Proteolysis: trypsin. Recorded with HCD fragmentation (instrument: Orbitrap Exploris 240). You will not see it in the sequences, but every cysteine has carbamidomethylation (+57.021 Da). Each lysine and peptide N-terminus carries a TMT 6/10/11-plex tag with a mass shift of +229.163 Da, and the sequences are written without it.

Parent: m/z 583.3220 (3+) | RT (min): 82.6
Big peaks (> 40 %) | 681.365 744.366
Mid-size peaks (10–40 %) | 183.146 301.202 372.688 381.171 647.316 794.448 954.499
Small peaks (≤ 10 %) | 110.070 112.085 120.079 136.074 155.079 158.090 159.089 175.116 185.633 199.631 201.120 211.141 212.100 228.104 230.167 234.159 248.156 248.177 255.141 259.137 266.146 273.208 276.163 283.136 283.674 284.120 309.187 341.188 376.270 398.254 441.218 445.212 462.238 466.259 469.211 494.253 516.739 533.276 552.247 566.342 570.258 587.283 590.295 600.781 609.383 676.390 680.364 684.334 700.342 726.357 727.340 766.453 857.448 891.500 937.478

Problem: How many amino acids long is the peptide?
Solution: The peptide has 15 residues.

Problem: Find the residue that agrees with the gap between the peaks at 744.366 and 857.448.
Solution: That is a gap of 113.082, so it matches leucine or isoleucine (L/I) (residue mass 113.084).

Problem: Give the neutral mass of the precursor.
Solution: The expression (m/z − 1.00728) × 3 evaluates to 1746.944 Da.

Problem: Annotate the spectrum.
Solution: 112.085: immonium R-NH3, 155.079: internal-PG, 158.090: y1-NH3, 159.089: immonium W, 175.116: y1, 183.146: internal-LP-CO, 211.141: internal-LP, 212.100: internal-PGG, 230.167: whole tag, 259.137: y2-NH3, 266.146: internal-PPA, 273.208: a1, 276.163: y2, 283.136: internal-PGGA, 284.120: internal-PAD, 301.202: b1, 372.688: y7^2+, 381.171: internal-PPAD, 398.254: b2, 445.212: y3-NH3, 462.238: y3, 469.211: internal-PGGAW, 494.253: internal-PPADL, 533.276: y4, 566.342: b4, 570.258: internal-PGGAWT, 590.295: y5, 647.316: y6, 681.365: b5, 726.357: y7-H2O, 727.340: y7-NH3, 744.366: y7, 766.453: a6, 794.448: b6, 857.448: y8, 891.500: b7, 937.478: y9-NH3, 954.499: y9

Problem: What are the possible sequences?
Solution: APPADLPLPGGAWTR
Estimated confidence: secure

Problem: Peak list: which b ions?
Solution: b1, b2, b4, b5, b6 and b7.

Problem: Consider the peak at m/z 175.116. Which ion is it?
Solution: The peak at m/z 175.116 is y1: the last residue (R), charge 1+.

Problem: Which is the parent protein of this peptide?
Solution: PH domain leucine-rich repeat-containing protein phosphatase 1 (Phlpp1, Q8CHE4), residues 266 to 280.

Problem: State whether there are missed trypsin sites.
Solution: Zero.